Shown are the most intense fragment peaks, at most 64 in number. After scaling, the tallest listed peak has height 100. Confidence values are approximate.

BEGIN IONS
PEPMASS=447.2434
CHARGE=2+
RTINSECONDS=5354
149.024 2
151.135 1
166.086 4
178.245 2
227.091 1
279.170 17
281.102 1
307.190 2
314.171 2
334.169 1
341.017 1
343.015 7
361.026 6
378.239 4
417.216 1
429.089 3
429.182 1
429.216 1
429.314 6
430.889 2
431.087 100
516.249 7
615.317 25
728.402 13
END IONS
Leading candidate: AEIMAVLF
How sure: secure
Mods: none | Elemental formula: C42H68N8O11S | Calculated mass: 892.4728 Da | Mass error: -0.6 ppm | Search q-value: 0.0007 | Measured neutral mass: 892.472 Da | Residues the ladder does not order: A1-I3, M4-A5
Fragment matches:
166.086 → y_1
279.170 → y_2
314.171 → b_3
378.239 → y_3
516.249 → b_5
615.317 → b_6
728.402 → b_7

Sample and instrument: This one is from Homo sapiens. The sample: material: CD34-enriched hematopoietic progenitor cells from mobilized blood; clinical group: benign (no hematological malignancy); extract: HLA class I peptides (W6/32 immunoaffinity); method: nano-LC-MS/MS, Orbitrap Fusion Lumos, CID, positive. Digestion: none; peptides measured without protease treatment. Fragmentation type: CID.